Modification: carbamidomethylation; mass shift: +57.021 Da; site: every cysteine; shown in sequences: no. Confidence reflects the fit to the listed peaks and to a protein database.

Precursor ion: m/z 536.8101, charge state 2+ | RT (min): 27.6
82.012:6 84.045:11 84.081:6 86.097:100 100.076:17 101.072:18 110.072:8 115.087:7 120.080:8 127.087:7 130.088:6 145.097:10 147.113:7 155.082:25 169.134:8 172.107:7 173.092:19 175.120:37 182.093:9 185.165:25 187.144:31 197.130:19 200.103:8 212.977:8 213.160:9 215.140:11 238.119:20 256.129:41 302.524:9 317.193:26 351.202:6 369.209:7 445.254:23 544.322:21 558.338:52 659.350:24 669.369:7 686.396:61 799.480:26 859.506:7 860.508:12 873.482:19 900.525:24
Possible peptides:
1) ATTLQLQAAR - 99%
Modified residues: none | Molecular formula: C45H81N15O15 | Theoretical neutral mass: 1071.6037 Da | Error: +1.9 ppm | Intensity explained: 68% | Backbone bonds with an ion: 7 of 9 | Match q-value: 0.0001 | Order taken from the database: A1-T2
Matched peaks:
82.012 6 none
84.045 11 immonium Q-NH3
84.081 6 none
86.097 100 immonium L/I
100.076 17 none
101.072 18 immonium Q
110.072 8 none
115.087 7 none
120.080 8 none
127.087 7 none
130.088 6 none
145.097 10 a2
147.113 7 none
155.082 25 b2-H2O
169.134 8 none
172.107 7 internal QA-CO
173.092 19 b2
175.120 37 y1
182.093 9 none
185.165 25 none
187.144 31 internal TL-CO
197.130 19 internal TL-H2O
200.103 8 internal QA
212.977 8 none
213.160 9 none
215.140 11 internal TL
238.119 20 none
256.129 41 b3-H2O
302.524 9 none
317.193 26 y3
351.202 6 none
369.209 7 none
445.254 23 y4
544.322 21 none
558.338 52 y5
659.350 24 none
669.369 7 y6-NH3
686.396 61 y6
799.480 26 y7
859.506 7 none
860.508 12 none
873.482 19 none
900.525 24 y8

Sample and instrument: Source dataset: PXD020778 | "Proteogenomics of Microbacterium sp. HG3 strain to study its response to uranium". Derived from Microbacterium sp. Recorded for this sample: strain: HG3. Digestion enzyme: trypsin. The measurements were made on Q Exactive HF.